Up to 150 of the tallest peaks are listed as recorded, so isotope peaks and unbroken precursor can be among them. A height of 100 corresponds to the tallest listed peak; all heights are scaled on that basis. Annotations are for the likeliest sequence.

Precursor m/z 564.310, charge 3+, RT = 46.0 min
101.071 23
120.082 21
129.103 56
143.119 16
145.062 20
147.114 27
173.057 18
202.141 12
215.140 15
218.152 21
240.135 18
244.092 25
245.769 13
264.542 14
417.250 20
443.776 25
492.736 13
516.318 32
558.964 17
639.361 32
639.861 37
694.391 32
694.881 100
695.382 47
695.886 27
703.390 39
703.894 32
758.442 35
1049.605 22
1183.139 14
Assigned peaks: immonium Q 101.071; y1-18 129.103; a2 145.062; y1 147.114; b2 173.057; y2 218.152; y4 417.250; y8(2+) 443.776; y5 516.318; y11(2+) 639.361; y11(2+)+i 639.861; y12-18(2+) 694.391; y12-17(2+) 694.881; y12-17(2+)+i 695.382; y12-17(2+)+2i 695.886; y12(2+) 703.390; y12(2+)+i 703.894; y7 758.442; y9 1049.605
Match: DGLQDIYKEIVQAAK [0.99]
Mods: none; Calculated mass: 1689.8938 Da; Share of listed intensity explained: 79%; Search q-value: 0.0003; Protein: Uncharacterized protein (C3Y92_10690, A0A4P6HKB6); Location: 58-72; Precursor neutral mass: 1689.908 Da

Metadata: Recorded for this sample: material: cells; genotype: wild type; treatment: electron donor: methanol; dose: 20 mM; medium: sulfate basal medium with cobalt and vitamin B12; time: mid-exponential phase. The protease here was trypsin. Acquired on Orbitrap Exploris 480 with HCD.